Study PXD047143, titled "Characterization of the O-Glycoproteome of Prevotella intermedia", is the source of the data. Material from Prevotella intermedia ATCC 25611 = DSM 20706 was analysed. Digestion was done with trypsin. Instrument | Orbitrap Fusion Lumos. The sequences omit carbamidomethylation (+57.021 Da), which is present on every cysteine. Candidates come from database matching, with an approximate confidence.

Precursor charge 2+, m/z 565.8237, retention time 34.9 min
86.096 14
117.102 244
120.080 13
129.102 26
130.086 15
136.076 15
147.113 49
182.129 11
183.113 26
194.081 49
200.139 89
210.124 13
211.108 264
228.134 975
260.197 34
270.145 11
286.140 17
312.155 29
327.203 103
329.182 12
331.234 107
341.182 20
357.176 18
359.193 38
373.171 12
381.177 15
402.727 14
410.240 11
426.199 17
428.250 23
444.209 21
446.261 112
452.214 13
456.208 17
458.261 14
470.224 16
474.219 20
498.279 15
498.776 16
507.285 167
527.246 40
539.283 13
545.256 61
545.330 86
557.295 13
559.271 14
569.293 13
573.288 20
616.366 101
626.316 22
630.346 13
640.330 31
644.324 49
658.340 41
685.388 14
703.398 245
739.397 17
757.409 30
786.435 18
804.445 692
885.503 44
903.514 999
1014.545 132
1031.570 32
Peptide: VQVTSAVDALK (0.99)
Formula: C49H87N13O17
Mass error: -1.3 ppm
Intensity explained: 83%
Bonds covered: 10 of 10
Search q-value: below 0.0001
Residues the ladder does not order: none
Ion assignments: imm(L/I) at 86.096 | y1-H2O at 129.102 | y1-NH3 at 130.086 | y1 at 147.113 | a2 at 200.139 | b2-H2O at 210.124 | b2-NH3 at 211.108 | b2 at 228.134 | y2 at 260.197 | int(AVD) at 286.140 | b3 at 327.203 | int(QVT) at 329.182 | y3 at 331.234 | int(AVDA) at 357.176 | int(VTSA) at 359.193 | int(SAVD) at 373.171 | y8²⁺ at 402.727 | b4-H2O at 410.240 | b4 at 428.250 | y4 at 446.261 | y10-H2O²⁺ at 507.285 | y5 at 545.330 | b6-NH3 at 569.293 | y6 at 616.366 | b7 at 685.388 | y7 at 703.398 | y8-H2O at 786.435 | y8 at 804.445 | y9-H2O at 885.503 | y9 at 903.514 | y10-NH3 at 1014.545 | y10 at 1031.570